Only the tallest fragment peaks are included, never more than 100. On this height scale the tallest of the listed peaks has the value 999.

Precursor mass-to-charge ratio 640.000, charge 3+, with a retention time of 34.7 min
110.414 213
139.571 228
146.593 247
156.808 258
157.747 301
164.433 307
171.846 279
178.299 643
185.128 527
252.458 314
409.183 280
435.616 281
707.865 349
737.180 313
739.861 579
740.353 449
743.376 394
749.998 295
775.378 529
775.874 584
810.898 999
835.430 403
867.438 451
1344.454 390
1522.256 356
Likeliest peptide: LALAAGPALRPDM[+15.9949]SYAER, probability 0.60; alternatively other, probability 0.40
Precursor neutral mass: 1916.978 Da
Fragment assignments: 810.898 is y15^2+, 775.874 is y14^2+ iso1, 739.861 is y13^2+, 775.378 is y14^2+, 185.128 is b2, 867.438 is y16^2+, 743.376 is y14-64^2+, 707.865 is y13-64^2+

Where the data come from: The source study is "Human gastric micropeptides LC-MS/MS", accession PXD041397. The sample originates from Homo sapiens. Protease for the digest: trypsin. For these measurements the instrument was Orbitrap Fusion Lumos.